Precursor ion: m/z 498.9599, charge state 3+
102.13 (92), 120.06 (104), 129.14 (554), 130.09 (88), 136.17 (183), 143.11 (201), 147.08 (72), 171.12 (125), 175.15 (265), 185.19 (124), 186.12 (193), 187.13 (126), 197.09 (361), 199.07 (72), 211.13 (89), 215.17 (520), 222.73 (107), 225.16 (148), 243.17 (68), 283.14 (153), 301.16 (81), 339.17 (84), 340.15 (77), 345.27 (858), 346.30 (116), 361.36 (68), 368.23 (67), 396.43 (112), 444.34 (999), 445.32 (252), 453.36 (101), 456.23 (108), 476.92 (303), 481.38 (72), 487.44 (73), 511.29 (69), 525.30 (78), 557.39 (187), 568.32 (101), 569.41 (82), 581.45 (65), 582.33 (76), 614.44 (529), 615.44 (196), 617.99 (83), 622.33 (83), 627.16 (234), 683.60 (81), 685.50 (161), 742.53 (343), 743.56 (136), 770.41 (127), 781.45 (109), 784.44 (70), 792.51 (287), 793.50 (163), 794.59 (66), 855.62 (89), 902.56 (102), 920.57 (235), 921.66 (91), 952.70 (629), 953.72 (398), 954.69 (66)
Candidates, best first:
- ELDGKPLGAGLVGLR: confident, 99%
Modified residues: none | Calculated monoisotopic mass: 1493.8566 Da | Mass error: +0.9 ppm | Backbone bonds with an ion: 11 of 14 | Taxon: Toxoplasma gondii | Stretches of unproven order: D3-K5, G13-L14
Fragment matches: 102.13 -> a1, 175.15 -> y1, 215.17 -> a2, 222.73 -> y4++, 225.16 -> b2-H2O, 243.17 -> b2, 345.27 -> y3, 368.23 -> b7-H2O++, 444.34 -> y4, 445.32 -> y4 isotope, 456.23 -> y14+++, 476.92 -> y10++, 525.30 -> b5-H2O, 557.39 -> y5, 614.44 -> y6, 615.44 -> y6 isotope, 622.33 -> b6-H2O, 627.16 -> y13++, 683.60 -> y14++, 685.50 -> y7, 742.53 -> y8, 743.56 -> y8 isotope, 792.51 -> b8-H2O, 793.50 -> b8-H2O isotope, 855.62 -> y9, 920.57 -> b10-H2O, 921.66 -> b10-H2O isotope, 952.70 -> y10, 953.72 -> y10 isotope

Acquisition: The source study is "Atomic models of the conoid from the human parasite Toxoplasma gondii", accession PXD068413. Biological source: Toxoplasma gondii. Proteins were subjected to digestion with trypsin. MS used: Orbitrap Eclipse. Fragment m/z values are accurate only to about 0.5.